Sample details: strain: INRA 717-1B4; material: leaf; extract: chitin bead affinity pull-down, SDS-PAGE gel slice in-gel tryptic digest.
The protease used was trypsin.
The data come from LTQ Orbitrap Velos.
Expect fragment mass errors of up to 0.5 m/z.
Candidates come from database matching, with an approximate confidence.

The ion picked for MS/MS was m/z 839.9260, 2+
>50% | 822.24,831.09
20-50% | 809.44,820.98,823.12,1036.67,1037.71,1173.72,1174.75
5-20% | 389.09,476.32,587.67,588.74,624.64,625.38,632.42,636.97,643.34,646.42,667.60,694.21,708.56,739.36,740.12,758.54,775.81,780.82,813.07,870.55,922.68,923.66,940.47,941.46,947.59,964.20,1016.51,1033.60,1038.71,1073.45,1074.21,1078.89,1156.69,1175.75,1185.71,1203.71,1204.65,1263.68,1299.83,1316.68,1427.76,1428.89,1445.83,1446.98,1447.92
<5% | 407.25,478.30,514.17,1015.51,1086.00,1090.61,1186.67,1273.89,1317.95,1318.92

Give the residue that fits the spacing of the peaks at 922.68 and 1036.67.
Subtraction gives 113.99, which matches the residue mass of asparagine (N) (114.04).

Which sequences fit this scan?
#1 EYNVHNLYGLLESK, 0.99

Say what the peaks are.
476.32 → y4
646.42 → y6
809.44 → y7
922.68 → y8
1036.67 → y9
1173.72 → y10
587.67 → y10++
636.97 → y11++
694.21 → y12++
775.81 → y13++
407.25 → b3
643.34 → b5
870.55 → b7
1033.60 → b8
1090.61 → b9
1203.71 → b10
1316.68 → b11
1445.83 → b12
1156.69 → y10-NH3
389.09 → b3-H2O
625.38 → b5-H2O
739.36 → b6-H2O
1015.51 → b8-H2O
1016.51 → b8-NH3
1185.71 → b10-H2O
1299.83 → b11-NH3
1427.76 → b12-H2O
1428.89 → b12-NH3
478.30 → a4
831.09 → parent-H2O++
1037.71 → y9 isotope
1174.75 → y10 isotope
1204.65 → b10 isotope
1446.98 → b12 isotope

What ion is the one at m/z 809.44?
Ion y7 is the peak at m/z 809.44: the last 7 residues (YGLLESK), charge 1+.

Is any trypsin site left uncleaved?
None present.